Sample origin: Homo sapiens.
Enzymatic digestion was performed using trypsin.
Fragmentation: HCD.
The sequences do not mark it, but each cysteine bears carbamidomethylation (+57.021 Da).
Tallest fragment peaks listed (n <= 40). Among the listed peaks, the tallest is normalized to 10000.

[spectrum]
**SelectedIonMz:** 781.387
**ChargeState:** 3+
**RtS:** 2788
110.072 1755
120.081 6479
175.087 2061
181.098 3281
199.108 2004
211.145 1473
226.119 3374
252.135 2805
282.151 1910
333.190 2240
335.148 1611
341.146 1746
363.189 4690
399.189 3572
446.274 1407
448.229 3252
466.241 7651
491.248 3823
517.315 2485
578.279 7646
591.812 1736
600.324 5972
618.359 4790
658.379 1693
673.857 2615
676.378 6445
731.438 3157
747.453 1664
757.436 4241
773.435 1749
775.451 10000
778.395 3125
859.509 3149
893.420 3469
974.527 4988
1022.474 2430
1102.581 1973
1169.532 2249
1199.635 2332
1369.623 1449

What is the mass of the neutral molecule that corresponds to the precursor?
The calculation (m/z − 1.00728) × 3 returns 2341.139 Da.

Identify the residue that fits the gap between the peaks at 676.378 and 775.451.
Taking the difference yields 99.073, in agreement with valine (V), residue mass 99.068.

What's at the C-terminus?
K = lysine.

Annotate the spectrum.
b8: 775.451
b5: 466.241
y6: 578.279
immonium F: 120.081
b7: 676.378
y3: 363.189
b8-H2O: 757.436
y5: 491.248
internal PTAE: 399.189
y9: 893.420
internal PT-H2O: 181.098
b5-H2O: 448.229
y8: 778.395
y10: 1022.474
y11: 1169.532
internal PT: 199.108
b6 2+: 282.151
immonium H: 110.072
a8: 747.453
b4-H2O: 335.148
internal IP: 211.145
y13: 1369.623

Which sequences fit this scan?
HGGTIPIVPTAEFQ(deam)DSISGASEK (very strong, 99%)

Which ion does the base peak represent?
That peak, m/z 775.451, is b8: the first 8 residues (HGGTIPIV), charge 1+.

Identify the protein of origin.
Glutamate dehydrogenase 2, mitochondrial (GLUD2, P49448), residues 481 to 503.

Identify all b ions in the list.
b5, b6, b7 and b8.

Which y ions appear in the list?
y3, y5, y6, y8, y9, y10, y11 and y13.